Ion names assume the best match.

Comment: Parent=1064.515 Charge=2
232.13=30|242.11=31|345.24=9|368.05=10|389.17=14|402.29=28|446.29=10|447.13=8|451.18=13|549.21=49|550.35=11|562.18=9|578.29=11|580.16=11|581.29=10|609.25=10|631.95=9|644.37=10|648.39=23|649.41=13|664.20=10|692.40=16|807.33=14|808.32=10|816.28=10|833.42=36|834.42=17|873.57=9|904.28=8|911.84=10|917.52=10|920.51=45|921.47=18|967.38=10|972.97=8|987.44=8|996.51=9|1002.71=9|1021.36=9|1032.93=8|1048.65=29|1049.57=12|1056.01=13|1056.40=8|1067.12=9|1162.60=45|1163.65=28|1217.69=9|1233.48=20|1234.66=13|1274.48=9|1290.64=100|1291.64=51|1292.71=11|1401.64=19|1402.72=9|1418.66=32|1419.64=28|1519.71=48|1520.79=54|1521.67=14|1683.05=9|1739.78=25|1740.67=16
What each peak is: 232.13 y2, 345.24 y3, 402.29 y4, 549.21 y5, 648.39 y6, 833.42 y8, 920.51 y9, 1048.65 y10, 1162.60 y11, 1233.48 y12, 1290.64 y13, 1418.66 y14, 1519.71 y15, 1739.78 y17, 242.11 b2, 389.17 b3, 446.29 b4, 609.25 b5, 1401.64 y14-NH3, 692.40 b6-H2O, 550.35 y5 isotope, 834.42 y8 isotope, 921.47 y9 isotope, 1049.57 y10 isotope, 1163.65 y11 isotope, 1234.66 y12 isotope, 1291.64 y13 isotope, 1402.72 y14-NH3 isotope, 1419.64 y14 isotope, 1520.79 y15 isotope, 1740.67 y17 isotope
First choice: LQM[+15.9949]GYTQGANQSGQVFGLGR, probability 0.99
Modifications: oxidation on M3
Share of listed intensity explained: 73%
Bonds covered: 16 of 19
Source protein: Calponin-2 (CNN2, Q99439)
Specificity: one end was not made by the enzyme
Order not shown by the fragments: L1-Q2, G13-Q14, G19-R20

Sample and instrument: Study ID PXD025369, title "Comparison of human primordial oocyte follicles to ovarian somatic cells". Sampled organism(s): Homo sapiens. Recorded for this sample: clinical group: ovarian surgery patients. Protease: trypsin. Fragmentation: HCD; instrument: Orbitrap Eclipse. Expect fragment mass errors of up to 0.5 m/z.